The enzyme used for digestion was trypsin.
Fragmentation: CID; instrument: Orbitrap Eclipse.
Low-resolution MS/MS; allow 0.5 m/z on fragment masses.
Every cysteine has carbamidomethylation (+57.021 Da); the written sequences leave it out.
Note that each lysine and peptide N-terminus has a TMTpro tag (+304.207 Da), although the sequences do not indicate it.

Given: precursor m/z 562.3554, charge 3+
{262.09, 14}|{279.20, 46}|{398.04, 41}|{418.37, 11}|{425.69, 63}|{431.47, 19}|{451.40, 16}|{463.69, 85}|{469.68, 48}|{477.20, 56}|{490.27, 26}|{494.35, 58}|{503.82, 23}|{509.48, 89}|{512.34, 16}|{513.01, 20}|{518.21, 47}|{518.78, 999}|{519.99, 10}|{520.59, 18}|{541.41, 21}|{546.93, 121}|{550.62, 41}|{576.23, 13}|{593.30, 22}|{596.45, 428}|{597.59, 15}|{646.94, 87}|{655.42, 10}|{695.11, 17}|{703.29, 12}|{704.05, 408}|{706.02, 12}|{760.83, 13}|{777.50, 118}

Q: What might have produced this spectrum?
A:
1. LKEIVTNFL, 99%

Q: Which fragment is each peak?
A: b5²⁺ = 596.45; b7²⁺ = 704.05; b4²⁺ = 546.93; b8²⁺ = 777.50; b6²⁺ = 646.94; y4 = 494.35; y4-NH3 = 477.20; y2 = 279.20; b3²⁺ = 490.27; y5 = 593.30